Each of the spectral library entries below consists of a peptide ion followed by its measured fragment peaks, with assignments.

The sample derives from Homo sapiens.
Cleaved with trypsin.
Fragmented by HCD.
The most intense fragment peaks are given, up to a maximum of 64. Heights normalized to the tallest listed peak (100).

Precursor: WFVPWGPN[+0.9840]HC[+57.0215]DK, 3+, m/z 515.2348
110.072  22 <imm(H)>
120.082  27 <imm(F)>
125.072  19
127.087  5
129.103  26 <y1-18>
130.066  52
130.087  8 <y1-17>
132.082  31
136.076  7
142.124  15
147.114  23 <y1>
155.082  7
159.093  100 <imm(W)>
170.061  38
184.113  14
187.145  49
197.130  22
199.182  52
200.141  7
201.125  22
204.136  12
215.140  42
217.084  6
219.150  13
227.177  22
234.129  21
256.146  38
261.139  7
284.141  43
289.136  36
306.161  57 <a2>
310.213  7
317.132  6
319.163  17
334.156  40 <b2>
341.161  17 <int(PWG)>
386.661  7
388.205  17
422.172  14 <y3>
432.249  15
545.330  8
553.246  5 <b9-17^2+>
556.236  31 <y9^2+>
559.232  43 <y4>
569.291  6
616.371  19
671.340  6
674.259  26 <y5>
703.403  65
768.404  23
771.313  28 <y6>
780.358  15
802.370  6
802.482  16
810.321  16 <y7-18>
816.488  76
828.335  46 <y7>
893.444  12
915.481  6
917.530  23
927.528  6
1004.530  6
1014.406  7 <y8>
1111.459  5 <y9>
Probability: 99%

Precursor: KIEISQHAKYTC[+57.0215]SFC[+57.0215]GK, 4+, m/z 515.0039
101.071  9 <imm(Q)>
102.056  4 <imm(E)>
110.072  35 <imm(H)>
115.087  5
120.081  29 <imm(F)>
129.102  98 <y1-18>
130.086  10 <y1-17>
133.043  12 <imm(C(cam))>
136.076  21 <imm(Y)>
141.102  2
147.113  13 <y1>
149.024  12
155.082  10
157.134  11
167.034  2
169.097  2
172.108  5
173.129  4
175.119  10
176.107  6
183.112  2
185.056  7
185.092  2
185.129  4
186.124  8 <y2-18>
190.053  2
197.129  6
197.165  9
201.123  3
203.103  100
204.135  14 <y2>
207.113  5
209.103  7
215.139  22
221.128  6
225.160  2 <b2-17>
226.156  4
230.150  4
231.062  2
243.133  10
251.150  6
364.165  20 <y3>
506.258  5
511.230  10 <y4>
525.978  4
526.299  10
575.814  2
598.265  14 <y5>
602.326  6
620.302  7
621.314  2
624.332  2
648.845  7
679.795  4 <y11^2+>
680.310  6
705.385  5
722.417  5
758.292  7 <y6>
763.334  5
787.351  4 <y13^2+>
816.422  2
843.889  5 <y14^2+>
859.348  5 <y7>
1022.401  5 <y8>
Probability: 99%

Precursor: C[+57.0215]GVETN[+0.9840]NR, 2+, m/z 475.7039
110.071  12
116.017  9
127.050  27
129.103  38
130.087  10
131.118  62
133.043  53 <a1>
145.043  10
147.113  12
158.093  9 <y1-17>
173.038  8
175.119  85 <y1>
183.113  9
190.065  22 <a2>
195.077  10
200.049  8 <b2-18>
201.033  12
213.087  10
218.060  85 <b2>
225.124  14
226.119  11
242.151  19
244.130  8
246.128  22
261.156  22
272.107  14
272.136  9 <y2-17>
274.123  15
289.134  24 <a3>
289.163  66 <y2>
304.162  29
317.129  40 <b3>
378.170  14
378.662  11
382.687  11
387.164  9 <y3-17>
388.118  9
404.190  27 <y3>
410.169  12
426.197  8
433.205  16
447.221  9
505.237  67 <y4>
516.242  21
559.249  12
580.240  15
605.290  17
616.269  27 <y5-18>
627.274  15
634.280  100 <y5>
645.285  97
676.328  33
679.320  8
680.321  10
691.274  8
709.283  48
733.349  44 <y6>
755.334  8
756.318  36
773.344  59 <y7-17>
790.370  54 <y7>
820.316  14
836.359  12
837.342  27
Probability: 98%

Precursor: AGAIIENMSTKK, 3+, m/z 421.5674
120.082  7
129.067  45 <b2>
129.103  40 <y1-18>
130.087  14 <y1-17>
147.114  24 <y1>
155.083  19
157.135  44 <int(AI-28)>
175.120  5
185.130  15 <int(AI)>
197.130  7
199.182  34 <int(II-28)>
200.105  28 <b3>
212.141  3 <int(TK-18)>
214.157  3
215.141  23 <int(IE-28)>
226.084  4 <int(EN-18)>
227.177  10 <int(II)>
230.152  12 <int(TK)>
242.152  32 <int(GAI)>
243.135  17 <int(IE)>
244.095  6 <int(EN)>
246.093  5 <int(NM)>
257.200  3 <y2-18>
260.199  7
275.210  13 <y2>
285.194  17 <a4>
313.190  12 <b4>
317.185  5 <int(STK)>
354.691  3 <y6^2+>
357.127  3 <int(ENM-18)>
357.180  10 <int(IEN)>
359.207  7
375.135  3 <int(ENM)>
376.258  14 <y3>
410.205  12 <y7-18^2+>
416.163  4
419.212  7 <y7^2+>
445.281  4 <y4-18>
463.291  37 <y4>
467.245  3 <y8-17^2+>
469.292  19
475.757  41 <y8^2+>
532.299  15 <y9^2+>
554.383  11
567.817  6 <y10^2+>
582.377  29
594.333  17 <y5>
596.330  14 <y11^2+>
667.467  12
690.364  4 <y6-18>
691.349  9 <y6-17>
695.463  12
708.377  59 <y6>
710.378  7
802.387  5
804.394  3
819.410  19 <y7-18>
820.402  19 <y7-17>
837.421  100 <y7>
848.394  3
932.502  3 <y8-18>
933.483  6 <y8-17>
950.505  60 <y8>
1063.589  5 <y9>
Probability: 99%